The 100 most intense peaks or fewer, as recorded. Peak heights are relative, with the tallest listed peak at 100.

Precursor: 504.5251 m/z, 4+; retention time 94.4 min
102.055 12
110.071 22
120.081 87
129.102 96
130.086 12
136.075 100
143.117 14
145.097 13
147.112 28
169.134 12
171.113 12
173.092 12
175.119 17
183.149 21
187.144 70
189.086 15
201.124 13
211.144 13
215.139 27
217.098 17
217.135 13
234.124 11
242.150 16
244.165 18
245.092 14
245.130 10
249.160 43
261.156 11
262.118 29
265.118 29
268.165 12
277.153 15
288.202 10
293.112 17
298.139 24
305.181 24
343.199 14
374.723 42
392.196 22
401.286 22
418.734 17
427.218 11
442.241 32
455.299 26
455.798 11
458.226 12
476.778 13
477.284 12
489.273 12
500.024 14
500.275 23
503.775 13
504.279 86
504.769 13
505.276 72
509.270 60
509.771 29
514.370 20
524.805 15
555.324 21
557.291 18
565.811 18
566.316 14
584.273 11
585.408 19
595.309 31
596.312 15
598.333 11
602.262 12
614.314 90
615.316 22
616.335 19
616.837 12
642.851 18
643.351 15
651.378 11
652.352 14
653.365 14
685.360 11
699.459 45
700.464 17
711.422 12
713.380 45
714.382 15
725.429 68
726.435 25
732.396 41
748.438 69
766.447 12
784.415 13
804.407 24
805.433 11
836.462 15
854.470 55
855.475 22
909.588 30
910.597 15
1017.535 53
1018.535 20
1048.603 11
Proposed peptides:
1. GVKVDDVATLYEGLIHGTK, 99%
Modified residues: none
Theoretical neutral mass: 2014.0735 Da
Precursor error: -1.1 ppm
Matched intensity: 54%
Bond coverage: 12 of 18
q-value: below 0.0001
Observed mass: 2014.071 Da
Order taken from the database: V2-D6, G13-L14, G17-T18
Marked peaks:
102.055	Imm-E
110.071	Imm-H
129.102	a2
130.086	y1-NH3
136.075	Imm-Y
143.117	internal-VA-CO
145.097	internal-AT-CO
147.112	y1
171.113	internal-VA
173.092	internal-AT
187.144	internal-TL-CO
215.139	internal-TL
249.160	internal-LY-CO
265.118	internal-YE-CO
268.165	b3-NH3
277.153	internal-LY
293.112	internal-YE
305.181	y3
343.199	internal-KVD
418.734	y8-H2O^2
442.241	y4
458.226	internal-KVDD
500.024	precursor-H2O^4
500.275	precursor-NH3^4
509.270	y9^2
509.771	y9^2 13C
555.324	y5
557.291	y10-NH3^2
565.811	y10^2
566.316	y10^2 13C
614.314	b6
615.316	b6 13C
616.335	y11^2
616.837	y11^2 13C
642.851	y12-H2O^2
643.351	y12-H2O^2 13C
651.378	y6-NH3
653.365	y18^3
713.380	b7
714.382	b7 13C
725.429	y7
726.435	y7 13C
784.415	b8
836.462	y8-H2O
854.470	y8
855.475	y8 13C
1017.535	y9
1018.535	y9 13C
Probable co-eluting peptide: DTVASGAPINAILLR, 3+, precursor 504.29. Ions: y1 175.119, y2 288.202, y3 401.286, y4 514.370, y5 585.408, y8 909.588

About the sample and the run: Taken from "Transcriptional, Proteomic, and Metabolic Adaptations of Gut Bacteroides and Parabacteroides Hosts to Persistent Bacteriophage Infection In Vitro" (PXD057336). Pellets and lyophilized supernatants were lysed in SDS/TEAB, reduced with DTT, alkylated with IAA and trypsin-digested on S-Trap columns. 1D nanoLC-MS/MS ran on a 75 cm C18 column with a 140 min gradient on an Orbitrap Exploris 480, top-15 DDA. enzyme=trypsin. The spectra come from Orbitrap Exploris 480, and fragmentation was by HCD.